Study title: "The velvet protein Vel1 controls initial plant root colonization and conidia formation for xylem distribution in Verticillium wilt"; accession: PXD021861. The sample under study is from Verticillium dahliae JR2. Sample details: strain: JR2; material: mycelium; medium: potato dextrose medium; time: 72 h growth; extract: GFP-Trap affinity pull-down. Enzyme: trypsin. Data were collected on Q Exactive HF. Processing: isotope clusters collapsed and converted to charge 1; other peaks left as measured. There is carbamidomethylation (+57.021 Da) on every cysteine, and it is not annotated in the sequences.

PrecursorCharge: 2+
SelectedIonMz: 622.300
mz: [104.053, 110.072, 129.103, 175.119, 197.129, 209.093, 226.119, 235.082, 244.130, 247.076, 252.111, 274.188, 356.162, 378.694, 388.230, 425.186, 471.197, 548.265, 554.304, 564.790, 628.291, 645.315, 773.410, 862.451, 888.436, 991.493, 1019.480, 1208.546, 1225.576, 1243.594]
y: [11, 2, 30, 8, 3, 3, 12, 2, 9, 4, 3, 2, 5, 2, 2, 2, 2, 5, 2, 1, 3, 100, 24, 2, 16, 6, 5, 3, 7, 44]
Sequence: (pyro)-QLMDKPCNVR (near certain, 99%)
Elemental formula: C51H86N16O16S2 | Bond coverage: 8 of 9 | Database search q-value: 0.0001 | Protein match: Elongation factor 2 (BJF96_g2398, A0A2J8CTE7) | Neutral mass: 1242.585 Da | Residues the ladder does not order: Q1-L2
Peaks accounted for:
* 104.053 = Imm-M
* 175.119 = y1
* 197.129 = a2
* 244.130 = internal DK
* 247.076 = internal MD
* 274.188 = y2
* 356.162 = b3
* 378.694 = y6-NH3^2
* 388.230 = y3
* 471.197 = b4
* 548.265 = y4
* 628.291 = y5-NH3
* 645.315 = y5
* 773.410 = y6
* 888.436 = y7
* 1019.480 = y8
* 1243.594 = precursor